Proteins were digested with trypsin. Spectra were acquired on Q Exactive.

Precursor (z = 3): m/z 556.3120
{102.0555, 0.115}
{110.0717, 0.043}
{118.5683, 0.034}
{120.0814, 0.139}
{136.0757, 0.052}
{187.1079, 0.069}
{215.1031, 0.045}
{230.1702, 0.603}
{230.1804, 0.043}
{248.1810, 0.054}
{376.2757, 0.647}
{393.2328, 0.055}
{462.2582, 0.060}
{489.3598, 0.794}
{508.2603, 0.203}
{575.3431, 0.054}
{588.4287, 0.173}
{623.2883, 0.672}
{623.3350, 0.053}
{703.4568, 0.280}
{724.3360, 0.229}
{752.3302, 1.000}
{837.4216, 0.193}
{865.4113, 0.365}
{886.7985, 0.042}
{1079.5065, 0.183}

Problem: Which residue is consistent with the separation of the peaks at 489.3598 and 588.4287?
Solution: gap=99.0689; residue=valine (V); residue mass=99.0684

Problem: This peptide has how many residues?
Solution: 10 amino acid residues.

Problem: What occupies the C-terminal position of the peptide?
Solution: K, lysine.

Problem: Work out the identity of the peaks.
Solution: 376.2757: y1 +K[TMT6plex] | 489.3598: y2 +L | 588.4287: y3 +V | 703.4568: y4 +D | 393.2328: b1 +[TMT6plex]-Y | 508.2603: b2 +D | 623.2883: b3 +D | 752.3302: b4 +E | 865.4113: b5 +L | 1079.5065: b7 +VD | 724.3360: a4 | 837.4216: a5 | 187.1079: internal VD-CO | 215.1031: internal VD | 102.0555: imm(E) | 136.0757: imm(Y) | 230.1702: tag ion

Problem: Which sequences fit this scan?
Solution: [TMT6plex]-YDDELVDVLK[TMT6plex] (confidence 99%)

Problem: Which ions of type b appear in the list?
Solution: b1, b2, b3, b4, b5 and b7.